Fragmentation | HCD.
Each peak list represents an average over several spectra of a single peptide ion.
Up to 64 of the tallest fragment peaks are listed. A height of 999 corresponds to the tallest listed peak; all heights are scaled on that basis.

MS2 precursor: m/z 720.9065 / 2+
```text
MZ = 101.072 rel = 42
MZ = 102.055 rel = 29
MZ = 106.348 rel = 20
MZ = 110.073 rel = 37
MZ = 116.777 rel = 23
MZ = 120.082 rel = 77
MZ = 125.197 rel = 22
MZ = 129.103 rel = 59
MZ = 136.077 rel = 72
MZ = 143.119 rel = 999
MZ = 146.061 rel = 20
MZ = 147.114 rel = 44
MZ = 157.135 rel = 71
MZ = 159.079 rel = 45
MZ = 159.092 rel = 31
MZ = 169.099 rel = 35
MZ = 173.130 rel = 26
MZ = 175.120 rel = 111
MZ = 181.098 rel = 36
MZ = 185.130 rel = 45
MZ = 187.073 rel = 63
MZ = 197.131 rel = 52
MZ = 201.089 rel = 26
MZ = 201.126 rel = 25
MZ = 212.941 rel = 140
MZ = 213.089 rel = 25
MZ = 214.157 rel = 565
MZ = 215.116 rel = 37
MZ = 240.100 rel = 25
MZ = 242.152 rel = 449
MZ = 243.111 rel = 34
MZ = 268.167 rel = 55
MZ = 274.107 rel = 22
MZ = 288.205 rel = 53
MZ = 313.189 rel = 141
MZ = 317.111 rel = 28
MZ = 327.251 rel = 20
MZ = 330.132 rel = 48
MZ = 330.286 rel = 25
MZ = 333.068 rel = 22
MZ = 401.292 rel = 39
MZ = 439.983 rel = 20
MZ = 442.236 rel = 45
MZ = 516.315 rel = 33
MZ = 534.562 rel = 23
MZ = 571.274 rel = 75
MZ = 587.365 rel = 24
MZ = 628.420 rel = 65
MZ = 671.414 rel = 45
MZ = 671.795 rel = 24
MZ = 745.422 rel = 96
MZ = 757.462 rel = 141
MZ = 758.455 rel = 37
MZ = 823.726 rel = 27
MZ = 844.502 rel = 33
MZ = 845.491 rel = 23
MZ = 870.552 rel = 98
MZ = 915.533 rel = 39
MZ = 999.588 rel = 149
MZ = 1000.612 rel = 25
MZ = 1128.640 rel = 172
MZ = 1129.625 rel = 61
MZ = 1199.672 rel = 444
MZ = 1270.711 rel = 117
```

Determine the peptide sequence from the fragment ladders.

Precursor record: m/z 720.9065 | charge 2+ | neutral mass 1439.798 Da.

y ions: C-terminus first, starting mass water plus a proton (19.018):
y1 175.120: +156.102 = R
y2 288.205: +113.085 = L/I
y3 401.292: +113.087 = L/I
y5 628.420: +227.128 = a gap that fits A + R, or L/I + N, or Q + V (order open)
y6 757.462: +129.042 = E
y7 870.552: +113.090 = L/I
y8 999.588: +129.036 = E
y9 1128.640: +129.052 = E
y10 1199.672: +71.032 = A
y11 1270.711: +71.039 = A
MH+ - last y ion: 170.09 = a gap that fits A + V, or G + L/I (order open)

b ions read from the N-terminal end; the starting point is a proton (1.007):
b2 242.152: +241.145 = a gap that fits L/I + Q (order open)
b3 313.189: +71.037 = A
b4 442.236: +129.047 = E
b5 571.274: +129.038 = E

Reading, N- to C-terminus: [170.09]AAEELE[227.128]LLR (unresolved stretches are given as masses). Read L as L or I.

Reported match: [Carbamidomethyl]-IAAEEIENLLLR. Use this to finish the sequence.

170.09: [Carbamidomethyl]-I, 170.106 by calculation
227.128: NL, 227.127 by calculation
Peptide mass: 1439.798 Da (calculated).

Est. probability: 99%
Peak assignments:
| m/z | ion |
|---|---|
| 102.055 | imm(E) |
| 143.119 | a1 |
| 175.120 | y1 |
| 201.089 | internal AE |
| 214.157 | a2 |
| 242.152 | b2 |
| 288.205 | y2 |
| 313.189 | b3 |
| 330.132 | internal AEE |
| 401.292 | y3 |
| 442.236 | b4 |
| 571.274 | b5 |
| 628.420 | y5 |
| 757.462 | y6 |
| 758.455 | y6 iso1 |
| 870.552 | y7 |
| 999.588 | y8 |
| 1128.640 | y9 |
| 1129.625 | y9 iso1 |
| 1199.672 | y10 |
| 1270.711 | y11 |